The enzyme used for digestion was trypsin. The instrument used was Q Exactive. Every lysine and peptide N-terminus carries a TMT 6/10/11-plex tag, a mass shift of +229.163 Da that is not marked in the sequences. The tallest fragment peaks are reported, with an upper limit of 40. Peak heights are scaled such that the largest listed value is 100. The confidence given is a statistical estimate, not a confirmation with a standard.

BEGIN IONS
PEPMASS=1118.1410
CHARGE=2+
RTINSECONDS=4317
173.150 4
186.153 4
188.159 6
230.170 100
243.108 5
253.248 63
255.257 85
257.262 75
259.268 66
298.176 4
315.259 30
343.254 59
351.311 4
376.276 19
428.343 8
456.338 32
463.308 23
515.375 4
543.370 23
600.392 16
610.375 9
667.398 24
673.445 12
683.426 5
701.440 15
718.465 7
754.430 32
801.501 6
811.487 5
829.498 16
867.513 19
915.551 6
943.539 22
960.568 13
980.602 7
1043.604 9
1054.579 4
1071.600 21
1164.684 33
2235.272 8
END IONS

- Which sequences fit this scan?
  LLSGTQNQPSLLSGFSK (high)

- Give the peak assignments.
  230.170 is cleaved tag, 243.108 is QN internal, 298.176 is PSL internal, 315.259 is a1, 343.254 is b1, 376.276 is y1, 428.343 is a2, 456.338 is b2, 463.308 is y2, 515.375 is a3, 543.370 is b3, 600.392 is b4, 610.375 is y3, 667.398 is y4, 673.445 is a5, 683.426 is b5-H2O, 701.440 is b5, 754.430 is y5, 801.501 is a6, 811.487 is b6-H2O, 829.498 is b6, 867.513 is y6, 915.551 is a7, 943.539 is b7, 980.602 is y7, 1043.604 is a8, 1054.579 is b8-NH3, 1071.600 is b8, 1164.684 is y9, 2235.272 is p

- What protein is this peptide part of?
  Cupin type-1 domain-containing protein (KIW84_033460, A0A9D5B356, Pisum sativum), residues 159 to 175; number of other genes with the same peptide: 7.

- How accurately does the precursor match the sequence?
  Against the calculated m/z of 1118.1411, the error is -0.1 ppm.